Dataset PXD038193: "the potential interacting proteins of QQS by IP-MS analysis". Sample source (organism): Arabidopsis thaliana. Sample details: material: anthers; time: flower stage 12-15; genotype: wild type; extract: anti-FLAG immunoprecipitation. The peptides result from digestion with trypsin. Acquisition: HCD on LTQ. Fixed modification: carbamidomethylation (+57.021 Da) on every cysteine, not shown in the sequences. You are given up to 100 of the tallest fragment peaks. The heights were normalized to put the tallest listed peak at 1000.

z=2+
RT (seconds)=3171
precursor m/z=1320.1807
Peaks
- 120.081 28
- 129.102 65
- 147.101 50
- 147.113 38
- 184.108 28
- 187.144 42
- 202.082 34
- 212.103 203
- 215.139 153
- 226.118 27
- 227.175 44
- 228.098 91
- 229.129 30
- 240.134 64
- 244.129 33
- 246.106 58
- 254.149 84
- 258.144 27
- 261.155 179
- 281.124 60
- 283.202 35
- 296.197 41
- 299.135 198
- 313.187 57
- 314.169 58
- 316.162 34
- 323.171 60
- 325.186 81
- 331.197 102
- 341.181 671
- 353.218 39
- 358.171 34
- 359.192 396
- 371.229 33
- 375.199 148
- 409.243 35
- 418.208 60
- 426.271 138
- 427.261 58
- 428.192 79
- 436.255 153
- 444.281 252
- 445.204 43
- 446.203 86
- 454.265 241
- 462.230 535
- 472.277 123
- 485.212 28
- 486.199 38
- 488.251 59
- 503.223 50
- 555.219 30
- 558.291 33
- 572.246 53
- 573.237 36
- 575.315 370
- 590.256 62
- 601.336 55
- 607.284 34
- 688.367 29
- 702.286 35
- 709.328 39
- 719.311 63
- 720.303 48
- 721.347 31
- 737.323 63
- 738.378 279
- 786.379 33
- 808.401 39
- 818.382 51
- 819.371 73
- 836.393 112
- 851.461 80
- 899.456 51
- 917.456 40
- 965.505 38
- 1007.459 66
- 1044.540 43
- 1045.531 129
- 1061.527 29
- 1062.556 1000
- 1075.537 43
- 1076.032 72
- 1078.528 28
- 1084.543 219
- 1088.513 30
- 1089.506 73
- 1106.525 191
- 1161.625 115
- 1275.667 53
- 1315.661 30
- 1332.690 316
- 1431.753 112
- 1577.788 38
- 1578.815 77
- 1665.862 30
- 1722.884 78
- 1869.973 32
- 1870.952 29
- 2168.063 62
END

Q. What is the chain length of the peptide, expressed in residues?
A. A total of 25 residues.

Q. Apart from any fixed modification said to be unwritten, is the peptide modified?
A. No, there is none to report.

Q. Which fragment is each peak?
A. {"y1+ +K": 147.113, "y2+ +N": 261.155, "y3+ +N": 375.199, "y4+ +S": 462.230, "y5+ +L": 575.315, "y6+ +Y": 738.378, "y7+ +L": 851.461, "y8+ +N": 965.505, "y9+ +P": 1062.556, "y10+ +V": 1161.625, "y11+ +N": 1275.667, "y12+ +G": 1332.690, "y13+ +V": 1431.753, "y14+ +F": 1578.815, "y15+ +S": 1665.862, "y16+ +G": 1722.884, "y20+": 2168.063, "y20++": 1084.543, "b2+ +LT": 215.139, "b4+ +GS": 359.192, "b5+ +I": 472.277, "b11+": 1061.527, "b16+": 1577.788, "y1-H2O+": 129.102, "y2-NH3+": 244.129, "y3-NH3+": 358.171, "y4-NH3+": 445.204, "y5-NH3+": 558.291, "y6-NH3+": 721.347, "y9-H2O+": 1044.540, "y9-NH3+": 1045.531, "y12-NH3+": 1315.661, "y20-H2O++": 1075.537, "y20-NH3++": 1076.032, "b3-H2O+": 254.149, "b4-H2O+": 341.181, "b5-H2O+": 454.265, "b9-H2O+": 899.456, "a2+": 187.144, "a4+": 331.197, "a5+": 444.281, "PN-CO internal": 184.108, "NS internal": 202.082, "PN internal": 212.103, "TGS-H2O internal": 228.098, "GSI-H2O internal": 240.134, "TGS internal": 246.106, "GSI internal": 258.144, "PNS-H2O internal": 281.124, "PNS internal": 299.135, "IPN internal": 325.186, "FVGN internal": 418.208, "PNSF internal": 446.203, "PNLY internal": 488.251, "PNSFG internal": 503.223, "PNSFGS internal": 590.256, "PNLYL internal": 601.336, "PNLYLS internal": 688.367, "imm F": 120.081}

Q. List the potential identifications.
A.
1. LTGSIPNSFGSFVGNVPNLYLSNNK - near certain, 99%

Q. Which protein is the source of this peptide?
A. Leucine-rich repeat protein FLOR 1 (FLR1, Q9LH52), residues 175 to 199 (not unique: other genes encoding it, 1).

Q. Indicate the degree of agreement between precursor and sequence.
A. Using the theoretical m/z of 1320.1768, one obtains an error of +2.9 ppm.

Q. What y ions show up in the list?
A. y1, y2, y3, y4, y5, y6, y7, y8, y9, y10, y11, y12, y13, y14, y15, y16 and y20.